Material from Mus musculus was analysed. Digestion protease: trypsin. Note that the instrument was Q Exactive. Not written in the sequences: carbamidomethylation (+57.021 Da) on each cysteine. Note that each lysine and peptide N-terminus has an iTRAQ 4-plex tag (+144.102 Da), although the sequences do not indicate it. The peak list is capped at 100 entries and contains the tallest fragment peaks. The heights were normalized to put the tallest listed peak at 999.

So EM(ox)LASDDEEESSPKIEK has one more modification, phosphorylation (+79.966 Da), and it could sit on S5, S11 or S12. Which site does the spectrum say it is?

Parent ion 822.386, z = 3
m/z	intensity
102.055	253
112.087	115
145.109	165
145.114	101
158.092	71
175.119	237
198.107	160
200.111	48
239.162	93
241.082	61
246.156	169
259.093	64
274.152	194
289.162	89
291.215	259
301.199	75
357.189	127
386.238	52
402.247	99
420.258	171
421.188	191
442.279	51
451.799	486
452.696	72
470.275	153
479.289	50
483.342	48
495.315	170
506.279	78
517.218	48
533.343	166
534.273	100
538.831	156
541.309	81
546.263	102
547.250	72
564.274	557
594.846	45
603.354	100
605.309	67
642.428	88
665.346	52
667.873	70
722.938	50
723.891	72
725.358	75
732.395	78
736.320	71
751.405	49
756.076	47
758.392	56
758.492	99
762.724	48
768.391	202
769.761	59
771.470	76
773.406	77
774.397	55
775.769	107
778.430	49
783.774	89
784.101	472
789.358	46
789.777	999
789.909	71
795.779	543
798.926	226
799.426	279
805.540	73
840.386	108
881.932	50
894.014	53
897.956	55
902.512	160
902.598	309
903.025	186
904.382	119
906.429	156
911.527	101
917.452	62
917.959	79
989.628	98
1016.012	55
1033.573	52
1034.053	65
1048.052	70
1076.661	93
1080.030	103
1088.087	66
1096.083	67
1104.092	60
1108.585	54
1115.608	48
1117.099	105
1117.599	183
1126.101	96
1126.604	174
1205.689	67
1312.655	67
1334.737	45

The peptide is EM(ox)LAS(ph)DDEEESSPKIEK; the site is S5. The modification must be on S5, not on S11, to fit y7++ at 538.831, y8++ at 603.354 and y7 at 1076.661. y6++ at 495.315, y7++ at 538.831 and y8++ at 603.354: consistent with S5, not with S12.

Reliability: 99%
Assigned peaks: immonium E at 102.055, intact tag at 145.109, a1 at 246.156, b1 at 274.152, y1 at 291.215, b2-CH4SO at 357.189, y2-H2O at 402.247, y2 at 420.258, b2 at 421.188, y5++ at 451.799, b3-CH4SO at 470.275, internal PKI at 483.342, y6++ at 495.315, a3 at 506.279, y3 at 533.343, b3 at 534.273, y7++ at 538.831, b4-CH4SO at 541.309, y8++ at 603.354, b4 at 605.309, y9++ at 667.873, y10++ at 732.395, b6-H3PO4 at 789.358, y11++ at 789.909, y4 at 805.540, y13-H3PO4++ at 881.932, y5 at 902.598, b7-H3PO4 at 904.382, y14-H3PO4++ at 917.452, y14-H3PO4++ iso1 at 917.959, y6 at 989.628, y7 at 1076.661, y8 at 1205.689, y9 at 1334.737